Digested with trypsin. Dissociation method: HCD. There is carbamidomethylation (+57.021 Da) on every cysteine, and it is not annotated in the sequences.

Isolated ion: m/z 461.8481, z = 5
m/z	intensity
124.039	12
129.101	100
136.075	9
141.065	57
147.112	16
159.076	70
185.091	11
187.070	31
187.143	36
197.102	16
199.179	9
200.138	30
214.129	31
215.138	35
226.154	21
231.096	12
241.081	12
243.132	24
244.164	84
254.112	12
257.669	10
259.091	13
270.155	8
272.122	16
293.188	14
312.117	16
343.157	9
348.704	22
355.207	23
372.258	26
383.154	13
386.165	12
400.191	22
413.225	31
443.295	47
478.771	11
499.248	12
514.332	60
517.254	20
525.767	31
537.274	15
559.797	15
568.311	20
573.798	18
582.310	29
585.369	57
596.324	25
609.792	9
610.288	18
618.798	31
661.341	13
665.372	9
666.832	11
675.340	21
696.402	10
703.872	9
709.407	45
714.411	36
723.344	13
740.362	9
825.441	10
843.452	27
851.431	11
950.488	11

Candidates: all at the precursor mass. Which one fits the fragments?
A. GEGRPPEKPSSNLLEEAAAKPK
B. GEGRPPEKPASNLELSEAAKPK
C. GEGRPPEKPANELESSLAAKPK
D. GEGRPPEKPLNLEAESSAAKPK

GEGRPPEKPSSNLLEEAAAKPK, listed as A. Matched b and y ions per candidate: 17 for A, 10 for B, 10 for C and 10 for D.

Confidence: very strong
Peak labels: {"y1": 147.112, "y2": 244.164, "y3": 372.258, "y4": 443.295, "y5": 514.332, "y5^2": 257.669, "y6": 585.369, "y6^2": 293.188, "y7": 714.411, "y8": 843.452, "y9^2": 478.771, "b2": 187.070, "b4": 400.191, "b7": 723.344, "b8": 851.431, "b12^2": 618.798, "b13^2": 675.340, "y1-18": 129.101, "y2-18": 226.154, "y7-18": 696.402, "y7-18^2": 348.704, "y8-18": 825.441, "y8-18^2": 413.225, "b12-18^2": 609.792, "b12-17^2": 610.288, "b13-17^2": 666.832, "a2": 159.076, "int PS": 185.091, "int AK": 200.138, "int GR": 214.129, "int LE-28": 215.138, "int EE-28": 231.096, "int EE-18": 241.081, "int LE": 243.132, "int PSS-18": 254.112, "int EE": 259.091, "int PSS": 272.122, "int EAAA": 343.157, "int PSSN": 386.165, "int PSSNL": 499.248}